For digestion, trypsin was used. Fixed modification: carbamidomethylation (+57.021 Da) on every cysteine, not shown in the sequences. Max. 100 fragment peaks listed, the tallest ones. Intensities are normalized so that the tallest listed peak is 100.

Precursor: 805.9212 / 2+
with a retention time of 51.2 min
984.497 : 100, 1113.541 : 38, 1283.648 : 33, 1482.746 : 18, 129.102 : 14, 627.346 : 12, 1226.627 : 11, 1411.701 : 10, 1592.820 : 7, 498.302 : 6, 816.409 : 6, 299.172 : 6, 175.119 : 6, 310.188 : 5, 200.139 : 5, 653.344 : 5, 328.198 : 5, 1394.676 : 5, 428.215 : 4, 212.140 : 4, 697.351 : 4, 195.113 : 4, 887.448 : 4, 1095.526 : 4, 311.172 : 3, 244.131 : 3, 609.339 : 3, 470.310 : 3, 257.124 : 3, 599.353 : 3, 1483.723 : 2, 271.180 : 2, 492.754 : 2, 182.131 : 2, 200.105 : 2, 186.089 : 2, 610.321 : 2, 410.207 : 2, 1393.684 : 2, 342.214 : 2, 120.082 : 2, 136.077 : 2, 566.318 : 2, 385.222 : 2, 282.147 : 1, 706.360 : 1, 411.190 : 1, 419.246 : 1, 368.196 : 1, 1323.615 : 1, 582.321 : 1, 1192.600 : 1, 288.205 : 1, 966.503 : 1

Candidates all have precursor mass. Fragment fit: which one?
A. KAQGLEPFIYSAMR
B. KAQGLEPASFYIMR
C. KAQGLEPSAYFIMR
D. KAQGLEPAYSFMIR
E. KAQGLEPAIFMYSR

Final answer: D, KAQGLEPAYSFMIR. b and y ion matches: 16 for A, 19 for B, 19 for C, 21 for D and 16 for E.

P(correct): 99%
Peak annotations:
* 120.082 = imm(F)
* 136.077 = imm(Y)
* 175.119 = y1
* 182.131 = b2-H2O
* 186.089 = QG internal
* 200.105 = AQ internal
* 200.139 = b2
* 257.124 = AQG internal
* 271.180 = y2-NH3
* 288.205 = y2
* 299.172 = QGL internal
* 310.188 = b3-H2O
* 311.172 = b3-NH3
* 328.198 = b3
* 368.196 = b4-NH3
* 385.222 = b4
* 419.246 = y3
* 428.215 = QGLE internal
* 470.310 = a5
* 492.754 = y8++
* 498.302 = b5
* 566.318 = y4
* 599.353 = a6
* 609.339 = b6-H2O
* 610.321 = b6-NH3
* 627.346 = b6
* 653.344 = y5
* 697.351 = y12-H2O++
* 706.360 = y12++
* 816.409 = y6
* 887.448 = y7
* 984.497 = y8
* 1095.526 = y9-H2O
* 1113.541 = y9
* 1192.600 = b11
* 1226.627 = y10
* 1283.648 = y11
* 1393.684 = y12-H2O
* 1394.676 = y12-NH3
* 1411.701 = y12
* 1482.746 = y13